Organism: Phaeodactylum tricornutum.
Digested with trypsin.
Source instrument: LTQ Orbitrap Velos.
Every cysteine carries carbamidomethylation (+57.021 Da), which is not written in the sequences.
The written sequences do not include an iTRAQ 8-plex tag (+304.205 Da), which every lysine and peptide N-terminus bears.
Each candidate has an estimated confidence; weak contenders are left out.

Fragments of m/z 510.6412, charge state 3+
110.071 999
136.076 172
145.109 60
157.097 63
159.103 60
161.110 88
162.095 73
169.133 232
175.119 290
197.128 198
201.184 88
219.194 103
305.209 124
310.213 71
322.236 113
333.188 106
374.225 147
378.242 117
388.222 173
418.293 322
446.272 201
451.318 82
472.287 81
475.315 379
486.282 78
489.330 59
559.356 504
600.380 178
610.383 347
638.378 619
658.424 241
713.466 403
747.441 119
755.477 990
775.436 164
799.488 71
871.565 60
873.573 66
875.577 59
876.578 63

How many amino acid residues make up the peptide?
11 residues.

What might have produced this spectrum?
LGYHPVILGTR (99%)

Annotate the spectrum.
110.071: immonium H
136.076: immonium Y
169.133: PV-CO internal
175.119: y1
197.128: PV internal
310.213: PVI internal
333.188: y3
378.242: y7^2+
388.222: b4^2+
418.293: b1
446.272: y4
475.315: b2
486.282: b6^2+
559.356: y5
610.383: a3
638.378: b3
658.424: y6
747.441: a4
755.477: y7
775.436: b4

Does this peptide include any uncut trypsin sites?
None were missed.

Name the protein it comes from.
Glycerate kinase (PHATRDRAFT_56499, B7G663), residues 449 to 459.

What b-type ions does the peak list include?
b1, b2, b3, b4 and b6.